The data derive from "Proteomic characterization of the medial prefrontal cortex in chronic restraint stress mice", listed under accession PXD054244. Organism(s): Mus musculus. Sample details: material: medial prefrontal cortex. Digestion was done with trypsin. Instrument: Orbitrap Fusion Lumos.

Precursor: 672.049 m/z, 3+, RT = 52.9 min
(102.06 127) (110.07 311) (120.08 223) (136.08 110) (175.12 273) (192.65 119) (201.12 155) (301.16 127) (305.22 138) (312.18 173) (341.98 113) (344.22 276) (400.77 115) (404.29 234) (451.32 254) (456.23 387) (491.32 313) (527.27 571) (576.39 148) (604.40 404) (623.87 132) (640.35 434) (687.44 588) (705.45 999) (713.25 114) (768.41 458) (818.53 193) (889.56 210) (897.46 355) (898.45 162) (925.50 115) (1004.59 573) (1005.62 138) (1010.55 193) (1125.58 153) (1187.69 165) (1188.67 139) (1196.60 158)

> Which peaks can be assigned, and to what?
175.12 = y1, 312.18 = y2, 456.23 = y4, 527.27 = y5, 640.35 = y6, 768.41 = y7, 897.46 = y8, 1010.55 = y9, 1125.58 = y10, 1196.60 = y11, 404.29 = b1, 491.32 = b2, 604.40 = b3, 705.45 = b4, 818.53 = b5, 889.56 = b6, 1004.59 = b7, 687.44 = b4-H2O, 201.12 = internal SL, 102.06 = immonium E, 110.07 = immonium H, 305.22 = cleaved tag

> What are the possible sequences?
(+304.21)-VSLTLADLEQLAGSHR
Confidence: secure

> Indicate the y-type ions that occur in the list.
y1, y2, y4, y5, y6, y7, y8, y9, y10 and y11.

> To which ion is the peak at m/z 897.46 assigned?
m/z 897.46 is due to y8, that is, the last 8 residues (EQLAGSHR), charge 1+.

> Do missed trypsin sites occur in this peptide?
No missed sites.